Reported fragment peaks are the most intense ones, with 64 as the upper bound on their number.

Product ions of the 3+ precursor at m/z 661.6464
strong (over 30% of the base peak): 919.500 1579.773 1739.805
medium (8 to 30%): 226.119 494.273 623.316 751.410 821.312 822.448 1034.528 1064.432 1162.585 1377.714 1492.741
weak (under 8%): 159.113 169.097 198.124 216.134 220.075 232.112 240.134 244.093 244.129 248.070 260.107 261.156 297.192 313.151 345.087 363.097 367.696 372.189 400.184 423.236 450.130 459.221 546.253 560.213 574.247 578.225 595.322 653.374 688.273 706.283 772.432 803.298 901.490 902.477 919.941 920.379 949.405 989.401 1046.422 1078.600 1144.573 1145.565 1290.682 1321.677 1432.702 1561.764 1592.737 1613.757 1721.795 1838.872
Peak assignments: 169.097 = PA internal; 216.134 = a3; 220.075 = C(cam)S-CO internal; 226.119 = b3-H2O; 232.112 = VC(cam)-CO internal; 244.093 = QD internal; 244.129 = b3; 248.070 = C(cam)S internal; 260.107 = VC(cam) internal; 297.192 = PAK internal; 345.087 = C(cam)SD-H2O internal; 363.097 = C(cam)SD internal; 367.696 = y6-NH3 2+; 372.189 = KQD internal; 423.236 = y3; 450.130 = C(cam)SDS internal; 459.221 = DSKQ internal; 494.273 = y4; 623.316 = y5; 653.374 = PAKEAR internal; 751.410 = y6; 822.448 = y7; 901.490 = y8-H2O; 902.477 = y8-NH3; 919.500 = y8; 919.941 = y16 2+; 949.405 = b9; 1034.528 = y9; 1046.422 = b10-H2O; 1064.432 = b10; 1144.573 = y10-H2O; 1145.565 = y10-NH3; 1162.585 = y10; 1290.682 = y11; 1377.714 = y12; 1492.741 = y13; 1561.764 = y14-H2O; 1579.773 = y14; 1721.795 = y15-H2O; 1739.805 = y15; 1838.872 = y16
Best hit: GSVC(cam)SDSKQDPAKEARTF
Certainty: 99%
Other possibilities: none in contention
PTMs: carbamidomethylation on C4; Elemental formula: C81H131N25O31S; Theoretical neutral mass: 1981.9164 Da; Precursor mass error: +0.5 ppm; Matched intensity: 84%; From protein: Elongation factor 1-alpha (eef-1A.1, P53013); Protein's organism: Caenorhabditis elegans; Observed mass: 1981.917 Da; Termini: one end was not made by the enzyme; Order taken from the database: G1-S2, R16-F18

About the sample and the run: Source organism: Caenorhabditis elegans. Conditions of this sample: strain: syp-4::ha(ie29); gfp::cosa-1(meIs8); genotype: HA-tagged SYP-4, GFP-tagged COSA-1; material: meiotic nuclei from germline; time: young adult (48 hours after L1); medium: peptone-enriched nematode growth medium with E. coli OP50; treatment: bait: anti-HA antibody (SYP-4::HA); extract: anti-HA immunoprecipitation, in-gel digestion. The protein sample was treated with chymotrypsin for digestion.